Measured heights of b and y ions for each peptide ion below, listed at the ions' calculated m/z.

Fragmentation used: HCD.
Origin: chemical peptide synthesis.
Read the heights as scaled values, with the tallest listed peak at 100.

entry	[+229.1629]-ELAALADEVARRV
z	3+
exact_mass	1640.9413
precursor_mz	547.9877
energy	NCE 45
# Product m/z,I,annotation
251.166,17,y4++
274.187,8,y2
300.701,13,y5++
359.213,28,b1
365.222,25,y6++
458.254,2,y8++
472.297,37,b2
501.326,5,y4
543.334,80,b3
550.315,2,y10++
585.833,3,y11++
600.394,4,y5
614.371,100,b4
642.375,3,y12++
684.888,3,b11++
727.455,18,b5
729.437,5,y6
798.492,5,b6
844.464,4,y7
913.519,15,b7
915.501,3,y8
//

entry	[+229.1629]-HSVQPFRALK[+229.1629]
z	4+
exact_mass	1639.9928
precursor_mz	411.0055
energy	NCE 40
# Product m/z,I,annotation
184.118,37,b1++
227.634,20,b2++
358.753,7,y4++
367.229,100,b1
376.276,80,y1
432.287,13,y5++
454.261,100,b2
480.813,73,y6++
489.360,28,y2
544.843,11,y7++
553.330,28,b3
560.397,37,y3
//

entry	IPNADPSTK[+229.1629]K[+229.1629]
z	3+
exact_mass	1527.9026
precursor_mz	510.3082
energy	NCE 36
# Product m/z,I,annotation
211.144,2,b2
325.187,1,b3
367.270,2,y2++
376.276,4,y1
417.794,2,y3++
461.310,5,y4++
509.837,100,y5++
511.251,2,b5
567.350,12,y6++
602.869,16,y7++
659.890,23,y8++
708.417,5,y9++
1018.666,2,y5
//

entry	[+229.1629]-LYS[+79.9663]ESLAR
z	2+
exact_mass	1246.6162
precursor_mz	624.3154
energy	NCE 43
# Product m/z,I,annotation
175.119,100,y1
246.156,12,y2
343.254,45,b1
359.240,6,y3
446.272,25,y4
506.318,13,b2
//

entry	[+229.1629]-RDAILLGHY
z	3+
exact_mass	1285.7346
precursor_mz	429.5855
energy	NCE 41
# Product m/z,I,annotation
182.081,15,y1
193.639,11,b1++
251.153,91,b2++
286.671,79,b3++
319.140,19,y2
343.213,75,b4++
376.162,9,y3
399.755,100,b5++
456.297,21,b6++
484.808,19,b7++
489.246,4,y4
501.298,16,b2
572.335,36,b3
685.419,78,b4
798.503,48,b5
911.588,6,b6
968.609,6,b7
//

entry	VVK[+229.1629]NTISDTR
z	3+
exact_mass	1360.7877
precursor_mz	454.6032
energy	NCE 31
# Product m/z,I,annotation
175.119,27,y1
199.144,21,b2
276.167,92,y2
278.705,9,b3++
335.726,2,b4++
391.194,6,y3
478.226,75,y4
556.402,21,b3
582.333,100,y8++
591.310,68,y5
631.867,14,y9++
670.445,6,b4
692.357,19,y6
771.493,5,b5
806.400,18,y7
//

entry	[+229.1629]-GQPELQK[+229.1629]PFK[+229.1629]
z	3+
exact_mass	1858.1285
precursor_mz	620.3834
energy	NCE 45
# Product m/z,I,annotation
287.192,48,b1
376.276,43,y1
415.250,75,b2
489.331,5,y4++
512.303,4,b3
523.344,17,y2
553.360,3,y5++
609.902,4,y6++
620.397,100,y3
641.346,45,b4
674.424,1,y7++
722.950,7,y8++
754.430,20,b5
882.488,23,b6
977.655,4,y4
1218.797,1,y6
//

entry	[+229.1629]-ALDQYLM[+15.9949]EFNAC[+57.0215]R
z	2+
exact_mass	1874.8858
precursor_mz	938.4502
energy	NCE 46
# Product m/z,I,annotation
175.119,35,y1
301.207,65,b1
335.150,9,y2
406.187,9,y3
414.291,23,b2
520.230,10,y4
529.318,100,b3
657.377,56,b4
667.298,14,y5
796.341,6,y6
820.440,29,b5
933.524,8,b6
//

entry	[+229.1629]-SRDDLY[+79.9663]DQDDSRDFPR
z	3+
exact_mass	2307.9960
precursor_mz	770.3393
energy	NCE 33
# Product m/z,I,annotation
175.119,30,y1
272.172,14,y2
294.669,13,b3++
345.688,3,y5++
352.182,15,b4++
389.204,100,y6++
408.724,3,b5++
419.240,85,y3
446.717,49,y7++
473.303,13,b2
504.231,8,y8++
530.239,3,b6++
534.267,7,y4
568.260,76,y9++
587.753,14,b7++
588.330,25,b3
625.773,4,y10++
651.782,4,b8++
703.357,18,b4
709.295,9,b9++
766.809,9,b10++
777.400,12,y6
803.830,19,y12++
861.344,26,y13++
888.375,11,b12++
892.427,4,y7
918.857,9,y14++
945.889,37,b13++
1019.423,7,b14++
1174.498,17,b7
1417.583,5,b9
1532.610,8,b10
//

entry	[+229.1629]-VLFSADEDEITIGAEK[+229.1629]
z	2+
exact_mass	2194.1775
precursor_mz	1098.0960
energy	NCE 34
# Product m/z,I,annotation
329.239,94,b1
376.276,88,y1
442.323,74,b2
505.318,34,y2
576.355,19,y3
589.391,59,b3
633.377,100,y4
676.423,30,b4
746.461,35,y5
747.460,27,b5
847.509,62,y6
862.487,61,b6
960.593,18,y7
991.530,13,b7
1106.557,37,b8
1204.662,11,y9
1235.599,30,b9
1333.705,21,y10
1348.683,22,b10
1448.732,11,y11
1449.731,14,b11
1519.769,10,y12
1562.815,7,b12
1606.801,14,y13
1753.869,7,y14
1866.953,5,y15
//

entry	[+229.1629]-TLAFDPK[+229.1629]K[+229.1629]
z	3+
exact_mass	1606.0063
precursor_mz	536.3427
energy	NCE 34
# Product m/z,I,annotation
331.218,2,b1
376.276,2,y1
415.797,100,y3++
444.302,2,b2
515.339,2,b3
582.363,1,y6++
638.905,2,y7++
777.434,21,b5
//

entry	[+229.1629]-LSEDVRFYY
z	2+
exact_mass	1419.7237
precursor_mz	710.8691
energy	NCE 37
# Product m/z,I,annotation
182.081,3,y1
343.254,14,b1
345.145,7,y2
430.286,6,b2
465.266,17,b6++
492.213,1,y3
538.801,4,b7++
559.329,11,b3
620.332,4,b8++
648.314,4,y4
674.356,100,b4
747.382,84,y5
773.424,9,b5
862.409,4,y6
991.452,1,y7
1078.484,10,y8
//

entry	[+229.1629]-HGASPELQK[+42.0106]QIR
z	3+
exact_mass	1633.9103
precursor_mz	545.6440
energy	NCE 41
# Product m/z,I,annotation
175.119,59,y1
184.118,21,b1++
212.629,28,b2++
248.147,16,b3++
288.203,21,y2
291.664,21,b4++
340.190,23,b5++
367.229,36,b1
404.711,15,b6++
416.262,35,y3
424.251,49,b2
495.288,78,b3
527.306,6,y8++
582.320,100,b4
586.367,67,y4
679.372,5,b5
714.426,81,y5
808.415,37,b6
827.510,58,y6
921.499,5,b7
956.552,21,y7
1053.605,13,y8
//

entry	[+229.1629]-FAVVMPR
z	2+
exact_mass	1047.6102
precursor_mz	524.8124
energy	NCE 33
# Product m/z,I,annotation
175.119,50,y1
272.172,25,y2
377.239,50,b1
448.276,25,b2
547.344,75,b3
646.413,100,b4
672.386,25,y6
777.453,50,b5
//